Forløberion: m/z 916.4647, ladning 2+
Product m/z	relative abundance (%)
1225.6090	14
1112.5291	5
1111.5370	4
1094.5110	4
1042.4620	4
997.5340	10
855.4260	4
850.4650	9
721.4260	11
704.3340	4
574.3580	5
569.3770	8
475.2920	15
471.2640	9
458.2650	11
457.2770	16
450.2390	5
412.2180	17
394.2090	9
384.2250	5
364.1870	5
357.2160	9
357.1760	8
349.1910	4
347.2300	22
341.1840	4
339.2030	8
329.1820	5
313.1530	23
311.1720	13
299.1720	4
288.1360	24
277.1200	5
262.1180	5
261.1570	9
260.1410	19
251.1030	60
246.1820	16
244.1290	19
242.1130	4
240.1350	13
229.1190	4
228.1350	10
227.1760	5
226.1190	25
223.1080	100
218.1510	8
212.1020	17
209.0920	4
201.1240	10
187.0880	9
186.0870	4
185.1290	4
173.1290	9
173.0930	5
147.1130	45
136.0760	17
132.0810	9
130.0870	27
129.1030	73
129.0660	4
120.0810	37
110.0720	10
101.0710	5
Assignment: SYIDKNNFEFVQTVK
P(correct): 99%
PTMs: none
Calculated monoisotopic mass: 1830.9152 Da
Matched intensity: 66%
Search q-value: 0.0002
From protein: ATP-dependent RNA helicase cyt-19, mitochondrial (cyt-19, Q1K8F7)
Annotation: a2+ at 223.1080, y1-H2O+ at 129.1030, b2+ at 251.1030, y1+ at 147.1130, F immonium at 120.0810, y1-NH3+ at 130.0870, y3+ at 347.2300, internal DK at 244.1290, Y immonium at 136.0760, y4-H2O+ at 457.2770, y2+ at 246.1820, y4+ at 475.2920, y10+ at 1225.6090, internal VQT-H2O at 311.1720, y6+ at 721.4260, y4-NH3+ at 458.2650, y8+ at 997.5340, internal TV at 201.1240, internal VQ at 228.1350, internal IDK at 357.2160, internal TV-CO at 173.1290, y7+ at 850.4650, Q immonium at 101.0710, y5+ at 574.3580, internal NF at 262.1180, b3+ at 364.1870, internal VQT at 329.1820, internal FE at 277.1200, internal ID at 229.1190, b6-NH3+ at 704.3340

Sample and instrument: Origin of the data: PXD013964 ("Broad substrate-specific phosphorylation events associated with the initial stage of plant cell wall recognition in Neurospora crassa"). The biological source of the sample is Neurospora crassa. The sample: strain: FGSC 2489; genotype: wild type; medium: Vogel's salts, pre-grown on 2% sucrose; treatment: cellobiose; dose: 0.5%; time: 2 minute. Protein digestion was performed with trypsin. Analysis was carried out on Q Exactive.